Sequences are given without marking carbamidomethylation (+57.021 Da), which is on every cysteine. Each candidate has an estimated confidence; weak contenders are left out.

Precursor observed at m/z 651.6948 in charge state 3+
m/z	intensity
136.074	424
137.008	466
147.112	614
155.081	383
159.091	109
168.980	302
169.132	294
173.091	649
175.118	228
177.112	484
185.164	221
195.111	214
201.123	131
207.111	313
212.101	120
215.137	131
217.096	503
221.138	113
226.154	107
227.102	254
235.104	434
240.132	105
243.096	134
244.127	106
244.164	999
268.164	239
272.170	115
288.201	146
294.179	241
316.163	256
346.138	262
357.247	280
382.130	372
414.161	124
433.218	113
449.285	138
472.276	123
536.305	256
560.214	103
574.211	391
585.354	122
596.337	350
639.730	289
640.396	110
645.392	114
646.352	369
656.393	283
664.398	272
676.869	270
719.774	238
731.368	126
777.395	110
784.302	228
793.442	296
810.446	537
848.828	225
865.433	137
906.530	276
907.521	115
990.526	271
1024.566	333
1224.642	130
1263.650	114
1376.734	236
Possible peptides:
1) FSVPGLKAEGPDVALDLPK [firm]
Modified residues: none
Elemental formula: C90H145N21O27
Monoisotopic mass: 1952.0619 Da
Matched intensity: 36%
Cleavages seen: 11 of 18
Neutral mass: 1952.063 Da
Order taken from the database: F1-S2, P4-L6, A8-E9, G10-V13
Matched peaks: 147.11 y(1) | 244.16 y(2) | 357.25 y(3) | 472.28 y(4) | 585.35 y(5) | 656.39 y(6) | 1024.57 y(10) | 1224.64 y(12) | 676.87 y(13)^2+ | 810.45 y(16)^2+ | 235.10 b(2) | 226.15 y(2)-18 | 217.10 b(2)-18 | 316.16 b(3)-18 | 207.11 a(2) | 268.16 internal PGL | 596.34 internal PGLKAE

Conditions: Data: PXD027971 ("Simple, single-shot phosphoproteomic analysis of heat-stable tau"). The study's record names Macaca mulatta and Rattus norvegicus. Recorded for this sample: material: dorsolateral prefrontal cortex; time: 19.5 years of age; age group: aged, low tau phosphorylation; extract: heat-stable fraction, total lysate (unenriched). The protease here was trypsin. These spectra were measured on Q Exactive.